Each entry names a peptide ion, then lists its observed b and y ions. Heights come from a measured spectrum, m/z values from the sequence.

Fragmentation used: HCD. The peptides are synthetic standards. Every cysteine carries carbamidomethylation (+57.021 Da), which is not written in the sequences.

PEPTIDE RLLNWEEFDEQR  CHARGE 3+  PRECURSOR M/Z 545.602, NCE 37
[952.401, 150] [y7]
[941.484, 170] [b7]
[823.358, 709] [y6]
[812.441, 300] [b6]
[694.315, 599] [y5]
[683.399, 649] [b5]
[547.247, 529] [y4]
[497.319, 999] [b4]
[432.220, 509] [y3]
[383.277, 230] [b3]
[347.661, 20] [y5^2]
[303.178, 440] [y2]
[270.192, 100] [b2]
[175.119, 240] [y1]

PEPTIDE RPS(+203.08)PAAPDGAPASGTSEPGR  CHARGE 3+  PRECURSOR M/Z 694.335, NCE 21
[1086.517, 70] [y12]
[958.459, 320] [y10]
[876.905, 30] [b17^2]
[861.406, 20] [y9]
[790.369, 110] [y8]
[703.337, 160] [y7]
[649.802, 90] [y14^2]
[646.315, 60] [y6]
[545.268, 170] [y5]
[479.733, 999] [y10^2]
[458.236, 50] [y4]
[395.688, 10] [y8^2]
[329.193, 210] [y3]
[254.161, 30] [b2]

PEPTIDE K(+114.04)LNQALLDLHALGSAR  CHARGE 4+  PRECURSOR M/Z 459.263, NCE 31
[1052.585, 30] [y10]
[939.501, 130] [y9]
[824.474, 70] [y8]
[782.452, 40] [b6]
[711.390, 340] [y7]
[682.886, 10] [y13^2]
[669.368, 250] [b5]
[618.857, 200] [y12^2]
[598.331, 390] [b4]
[583.338, 749] [y11^2]
[574.331, 779] [y6]
[526.796, 999] [y10^2]
[503.294, 370] [y5]
[470.254, 579] [y9^2]
[412.741, 410] [y8^2]
[390.210, 270] [y4]
[356.198, 470] [y7^2]
[351.533, 10] [y10^3]
[335.188, 40] [b5^2]
[333.188, 30] [y3]
[299.669, 110] [b4^2]
[252.150, 10] [y5^2]
[246.156, 20] [y2]
[235.640, 50] [b3^2]
[175.119, 60] [y1]

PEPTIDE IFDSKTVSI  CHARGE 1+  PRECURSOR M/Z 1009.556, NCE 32
[896.472, 70] [y8]
[878.462, 230] [b8]
[791.430, 519] [b7]
[749.404, 60] [y7]
[692.361, 999] [b6]
[634.377, 160] [y6]
[591.314, 410] [b5]
[547.345, 160] [y5]
[463.219, 390] [b4]
[376.187, 490] [b3]
[261.160, 360] [b2]
[219.134, 50] [y2]

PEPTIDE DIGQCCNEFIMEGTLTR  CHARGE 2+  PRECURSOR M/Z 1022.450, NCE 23
[1470.672, 111] [y12]
[1310.641, 111] [y11]
[1237.498, 222] [b10]
[1196.598, 111] [y10]
[1124.414, 111] [b9]
[1067.555, 444] [y9]
[977.345, 222] [b8]
[920.487, 444] [y8]
[908.395, 999] [y15^2]
[815.855, 222] [y13^2]
[807.403, 999] [y7]
[676.362, 444] [y6]
[574.229, 111] [b5]
[547.320, 555] [y5]
[414.198, 222] [b4]
[389.251, 222] [y3]
[276.167, 111] [y2]
[229.118, 222] [b2]
[175.119, 111] [y1]

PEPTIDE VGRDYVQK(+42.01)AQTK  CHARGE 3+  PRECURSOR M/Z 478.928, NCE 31
[818.416, 210] [b7]
[745.420, 589] [y6]
[690.357, 599] [b6]
[668.354, 330] [y11^2]
[639.844, 10] [y10^2]
[617.362, 809] [y5]
[591.289, 999] [b5]
[494.764, 60] [b8^2]
[447.256, 659] [y4]
[428.225, 220] [b4]
[376.219, 160] [y3]
[373.214, 210] [y6^2]
[345.682, 20] [b6^2]
[313.198, 20] [b3]
[309.184, 90] [y5^2]
[296.148, 50] [b5^2]
[248.160, 280] [y2]
[214.616, 20] [b4^2]
[147.113, 100] [y1]

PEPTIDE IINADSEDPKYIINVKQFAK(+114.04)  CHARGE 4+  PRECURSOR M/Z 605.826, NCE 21
[1246.595, 20] [b11]
[1061.610, 20] [y8]
[1040.539, 30] [y17^2]
[1005.021, 80] [y16^2]
[948.526, 120] [y7]
[947.507, 40] [y15^2]
[903.991, 20] [y14^2]
[858.384, 100] [b8]
[839.470, 20] [y13^2]
[834.483, 20] [y6]
[793.907, 10] [b14^2]
[781.956, 70] [y12^2]
[769.737, 200] [y19^3]
[735.415, 90] [y5]
[732.043, 969] [y18^3]
[720.716, 80] [b19^3]
[694.029, 350] [y17^3]
[680.343, 20] [b12^2]
[670.349, 70] [y16^3]
[632.007, 20] [y15^3]
[623.801, 30] [b11^2]
[607.320, 140] [y4]
[531.309, 20] [y8^2]
[527.282, 20] [b5]
[521.640, 250] [y12^3]
[479.261, 20] [y3]
[474.767, 30] [y7^2]
[412.255, 50] [b4]
[341.218, 150] [b3]
[332.193, 90] [y2]
[261.156, 370] [y1]
[227.175, 999] [b2]

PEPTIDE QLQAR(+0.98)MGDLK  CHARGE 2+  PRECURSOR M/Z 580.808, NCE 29
[919.467, 320] [y8]
[791.408, 310] [y7]
[720.371, 130] [y6]
[563.286, 999] [y5]
[516.779, 20] [y9^2]
[432.245, 330] [y4]
[375.224, 30] [y3]
[370.208, 30] [b3]
[260.197, 569] [y2]
[242.150, 260] [b2]
[147.113, 240] [y1]

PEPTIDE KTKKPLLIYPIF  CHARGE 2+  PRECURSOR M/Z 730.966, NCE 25
[1332.829, 20] [y11]
[1295.845, 10] [b11]
[1231.781, 20] [y10]
[1103.686, 20] [y9]
[1085.708, 829] [b9]
[975.591, 50] [y8]
[922.645, 330] [b8]
[809.561, 60] [b7]
[696.477, 30] [b6]
[666.918, 50] [y11^2]
[648.426, 999] [b11^2]
[616.394, 10] [y10^2]
[591.884, 559] [b10^2]
[543.358, 220] [b9^2]
[539.286, 350] [y4]
[486.340, 110] [b4]
[461.826, 20] [b8^2]
[376.223, 929] [y3]
[358.245, 40] [b3]
[279.170, 40] [y2]
[230.150, 30] [b2]
[166.086, 40] [y1]

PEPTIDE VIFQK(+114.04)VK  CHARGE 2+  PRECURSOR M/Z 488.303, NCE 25
[876.530, 90] [y6]
[829.493, 20] [b6]
[763.446, 999] [y5]
[730.425, 20] [b5]
[616.378, 130] [y4]
[438.769, 50] [y6^2]
[382.227, 210] [y5^2]
[360.228, 20] [b3]
[246.181, 30] [y2]
[213.160, 280] [b2]
[147.113, 50] [y1]

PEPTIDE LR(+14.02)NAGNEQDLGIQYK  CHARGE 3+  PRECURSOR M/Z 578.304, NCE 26
[1182.586, 30] [b11]
[1093.552, 20] [y9]
[1012.481, 190] [b9]
[964.510, 160] [y8]
[897.454, 50] [b8]
[836.451, 689] [y7]
[793.900, 10] [b14^2]
[769.395, 320] [b7]
[721.424, 370] [y6]
[712.368, 20] [b13^2]
[648.339, 20] [b12^2]
[640.353, 410] [b6]
[608.340, 999] [y5]
[591.797, 50] [b11^2]
[563.286, 40] [b10^2]
[551.319, 120] [y4]
[526.310, 210] [b5]
[506.744, 390] [b9^2]
[482.759, 40] [y8^2]
[469.288, 80] [b4]
[449.230, 120] [b8^2]
[438.235, 190] [y3]
[398.251, 20] [b3]
[385.201, 370] [b7^2]
[361.216, 70] [y6^2]
[320.680, 90] [b6^2]
[310.176, 190] [y2]
[284.208, 20] [b2]
[263.658, 10] [b5^2]
[147.113, 60] [y1]

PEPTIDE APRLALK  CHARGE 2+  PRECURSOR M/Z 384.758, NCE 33
[697.472, 140] [y6]
[622.404, 539] [b6]
[600.419, 50] [y5]
[509.319, 999] [b5]
[444.318, 20] [y4]
[438.282, 270] [b4]
[349.240, 160] [y6^2]
[331.234, 20] [y3]
[325.198, 140] [b3]
[260.197, 100] [y2]
[255.163, 50] [b5^2]
[219.645, 30] [b4^2]
[169.097, 20] [b2]
[147.113, 529] [y1]

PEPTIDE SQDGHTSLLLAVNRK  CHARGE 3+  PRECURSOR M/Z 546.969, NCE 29
[1114.694, 46] [y10]
[1052.537, 46] [b10]
[1013.647, 46] [y9]
[939.453, 494] [b9]
[926.615, 23] [y8]
[826.369, 413] [b8]
[813.531, 115] [y7]
[746.897, 11] [b14^2]
[713.285, 69] [b7]
[712.404, 643] [y13^2]
[700.446, 586] [y6]
[654.891, 149] [y12^2]
[626.380, 80] [y11^2]
[626.253, 23] [b6]
[587.362, 999] [y5]
[557.851, 69] [y10^2]
[526.772, 57] [b10^2]
[525.205, 23] [b5]
[516.325, 436] [y4]
[470.230, 92] [b9^2]
[417.257, 184] [y3]
[413.688, 57] [b8^2]
[407.269, 69] [y7^2]
[350.727, 218] [y6^2]
[331.125, 46] [b3]
[294.185, 161] [y5^2]
[258.666, 69] [y4^2]
[216.098, 195] [b2]
[147.113, 46] [y1]

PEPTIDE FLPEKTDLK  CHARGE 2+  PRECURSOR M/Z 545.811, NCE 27
[830.462, 420] [y7]
[733.409, 20] [y6]
[604.366, 30] [y5]
[476.271, 10] [y4]
[472.277, 40] [y8^2]
[415.735, 999] [y7^2]
[261.160, 170] [b2]
[260.197, 220] [y2]
[147.113, 30] [y1]